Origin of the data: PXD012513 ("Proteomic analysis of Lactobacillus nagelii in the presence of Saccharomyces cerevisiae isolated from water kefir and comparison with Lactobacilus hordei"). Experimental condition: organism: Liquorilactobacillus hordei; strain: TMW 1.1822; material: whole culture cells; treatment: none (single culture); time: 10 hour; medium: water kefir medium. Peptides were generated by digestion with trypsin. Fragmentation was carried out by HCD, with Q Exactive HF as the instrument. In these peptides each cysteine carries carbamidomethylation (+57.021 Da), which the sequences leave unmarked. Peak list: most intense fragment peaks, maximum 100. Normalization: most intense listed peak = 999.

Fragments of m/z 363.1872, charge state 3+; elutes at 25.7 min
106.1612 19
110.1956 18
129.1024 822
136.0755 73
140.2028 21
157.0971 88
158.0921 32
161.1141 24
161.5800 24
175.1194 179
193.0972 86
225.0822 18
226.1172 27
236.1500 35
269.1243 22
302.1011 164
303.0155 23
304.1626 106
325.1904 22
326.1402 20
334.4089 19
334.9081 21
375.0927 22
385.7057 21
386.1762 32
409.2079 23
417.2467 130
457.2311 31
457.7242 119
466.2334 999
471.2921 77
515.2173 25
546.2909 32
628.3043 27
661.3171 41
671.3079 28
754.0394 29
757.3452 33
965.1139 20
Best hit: GVNRDQ(deam)IER (prob. 98%)
Calculated mass: 1086.5418 Da; Mass error: -1.8 ppm; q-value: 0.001; Source protein: Elongation factor Tu (tuf, A0A3S6QPR2); Species: Liquorilactobacillus hordei; Order not shown by the fragments: G1-V2
Explained peaks: [(175.1194, "y1"), (304.1626, "y2"), (417.2467, "y3"), (546.2909, "y4"), (661.3171, "y5"), (409.2079, "y6²⁺"), (466.2334, "y7²⁺"), (157.0971, "b2"), (671.3079, "b6"), (457.2311, "b8²⁺"), (158.0921, "y1-NH3"), (457.7242, "y7-NH3²⁺"), (129.1024, "a2"), (386.1762, "NRD internal")]